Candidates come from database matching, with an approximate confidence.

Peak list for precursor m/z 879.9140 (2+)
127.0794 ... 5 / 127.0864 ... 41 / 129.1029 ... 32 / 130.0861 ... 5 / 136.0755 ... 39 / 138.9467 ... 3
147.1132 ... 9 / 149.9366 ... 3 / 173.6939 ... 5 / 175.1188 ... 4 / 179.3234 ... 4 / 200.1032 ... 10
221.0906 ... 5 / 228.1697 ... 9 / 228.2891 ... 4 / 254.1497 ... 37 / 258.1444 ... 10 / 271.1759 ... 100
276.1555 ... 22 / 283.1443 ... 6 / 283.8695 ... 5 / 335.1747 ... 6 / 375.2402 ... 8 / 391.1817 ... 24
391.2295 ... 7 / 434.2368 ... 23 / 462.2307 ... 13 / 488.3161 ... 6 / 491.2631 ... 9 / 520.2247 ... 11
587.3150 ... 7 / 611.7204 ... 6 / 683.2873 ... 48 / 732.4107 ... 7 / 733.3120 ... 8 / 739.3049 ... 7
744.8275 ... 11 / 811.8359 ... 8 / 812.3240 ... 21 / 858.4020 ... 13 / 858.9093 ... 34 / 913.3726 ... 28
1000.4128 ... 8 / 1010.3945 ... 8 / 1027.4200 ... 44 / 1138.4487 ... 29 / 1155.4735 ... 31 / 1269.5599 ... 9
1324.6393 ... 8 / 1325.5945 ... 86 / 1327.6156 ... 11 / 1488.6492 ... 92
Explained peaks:
147.1132  y1 +K
276.1555  y2 +E
391.1817  y3 +D
520.2247  y4 +E
683.2873  y5 +Y
812.3240  y6 +E
913.3726  y7 +T
1027.4200  y8 +N
1155.4735  y9 +Q
1325.5945  y11 +GL
1488.6492  y12 +Y
744.8275  y12^2+
271.1759  b2 +(+43.01)-VK
434.2368  b3 +Y
491.2631  b4 +G
732.4107  b6 +LQ
129.1029  y1-H2O
130.0861  y1-NH3
258.1444  y2-H2O
1010.3945  y8-NH3
1138.4487  y9-NH3
254.1497  b2-NH3
587.3150  b5-NH3
221.0906  YG internal
462.2307  YGLQ internal
136.0755  immonium Y
Top hit: (+43.01)-VKYGLQNTEYEDEK - high, 98%
Mods: carbamylation on the N-terminus
Molecular formula: C76H115N19O29
Calculated mass: 1757.8108 Da
Explained intensity: 76%
Precursor neutral mass: 1757.813 Da
Residues whose order the peaks leave open: V1-K2

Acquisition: Sampled organism(s): Homo sapiens. Sample details: strain: LoVo. Enzymatic digestion was performed using trypsin. Frag. method: HCD.